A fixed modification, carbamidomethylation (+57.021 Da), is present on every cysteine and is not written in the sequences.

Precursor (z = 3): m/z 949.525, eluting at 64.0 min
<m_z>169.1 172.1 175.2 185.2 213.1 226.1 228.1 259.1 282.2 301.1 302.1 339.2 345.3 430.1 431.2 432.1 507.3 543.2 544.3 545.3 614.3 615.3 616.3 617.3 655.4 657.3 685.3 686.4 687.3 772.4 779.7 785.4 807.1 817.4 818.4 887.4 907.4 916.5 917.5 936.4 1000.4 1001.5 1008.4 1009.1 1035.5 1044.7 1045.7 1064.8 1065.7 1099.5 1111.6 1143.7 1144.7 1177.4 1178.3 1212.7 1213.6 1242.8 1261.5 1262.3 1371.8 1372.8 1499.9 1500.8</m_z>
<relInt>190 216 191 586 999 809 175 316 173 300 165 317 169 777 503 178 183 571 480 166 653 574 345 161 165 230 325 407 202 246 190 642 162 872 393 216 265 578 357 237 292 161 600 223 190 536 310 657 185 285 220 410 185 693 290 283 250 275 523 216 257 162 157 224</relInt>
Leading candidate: LVLPAPQISDAELQEVVKVGQASEVAR
Probability correct: 99%
Could also be: n/a
Calculated mass: 2845.5549 Da
Bond coverage: 17 of 26
Identified fragments: 175.2 y(1), 185.2 a(2), 213.1 b(2), 228.1 y(2)-H2O, 345.3 y(3), 686.4 y(13)++, 785.4 y(22)+++, 807.1 y(15)++, 817.4 y(8), 818.4 y(8) isotope, 907.4 y(17)++, 916.5 y(9), 917.5 y(9) isotope, 1008.4 y(19)++, 1044.7 y(10), 1045.7 y(10) isotope, 1064.8 y(20)++, 1143.7 y(11), 1144.7 y(11) isotope, 1177.4 y(22)++, 1212.7 y(23)++, 1242.8 y(12), 1261.5 y(24)++, 1371.8 y(13), 1372.8 y(13) isotope, 1499.9 y(14)

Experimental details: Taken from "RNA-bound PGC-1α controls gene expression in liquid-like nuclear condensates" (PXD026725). The specimen is from Mus musculus. Digestion was done with trypsin. Fragment tolerance: 0.5 m/z.